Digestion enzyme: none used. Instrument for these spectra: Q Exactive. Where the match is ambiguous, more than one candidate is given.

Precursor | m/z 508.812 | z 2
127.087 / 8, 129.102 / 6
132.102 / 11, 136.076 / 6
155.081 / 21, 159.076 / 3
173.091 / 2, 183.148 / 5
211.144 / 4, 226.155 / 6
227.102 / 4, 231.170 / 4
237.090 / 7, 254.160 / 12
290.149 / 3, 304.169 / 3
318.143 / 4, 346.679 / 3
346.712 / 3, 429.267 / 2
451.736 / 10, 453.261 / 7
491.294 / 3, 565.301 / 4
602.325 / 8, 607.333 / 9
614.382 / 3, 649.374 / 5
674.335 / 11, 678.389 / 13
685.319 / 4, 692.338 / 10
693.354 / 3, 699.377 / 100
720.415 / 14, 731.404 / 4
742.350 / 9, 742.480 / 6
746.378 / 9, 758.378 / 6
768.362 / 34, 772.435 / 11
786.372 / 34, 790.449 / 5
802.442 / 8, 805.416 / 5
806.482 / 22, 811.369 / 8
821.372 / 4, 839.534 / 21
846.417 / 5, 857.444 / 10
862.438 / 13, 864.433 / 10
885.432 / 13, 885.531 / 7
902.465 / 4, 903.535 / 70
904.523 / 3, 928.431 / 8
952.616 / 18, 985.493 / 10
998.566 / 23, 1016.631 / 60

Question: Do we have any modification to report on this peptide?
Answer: Yes. Present: oxidation on M7.

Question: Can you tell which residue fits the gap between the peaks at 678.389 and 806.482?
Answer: The spacing of 128.093 matches lysine (K), whose residue mass is 128.095.

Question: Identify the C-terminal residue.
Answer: Leucine or isoleucine (L/I)

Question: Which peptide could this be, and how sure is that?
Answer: LPKLKSM(ox)AL, 0.99

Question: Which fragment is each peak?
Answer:
132.102 → y1
183.148 → a2
211.144 → b2
565.301 → y5
678.389 → y6
742.480 → y7-CH4SO
806.482 → y7
839.534 → y8-CH4SO
885.531 → b8
903.535 → y8

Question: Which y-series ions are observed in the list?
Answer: y1, y5, y6, y7 and y8.

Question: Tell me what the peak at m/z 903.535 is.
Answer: m/z 903.535 represents y8, namely the last 8 residues (PKLKSMAL), charge 1+.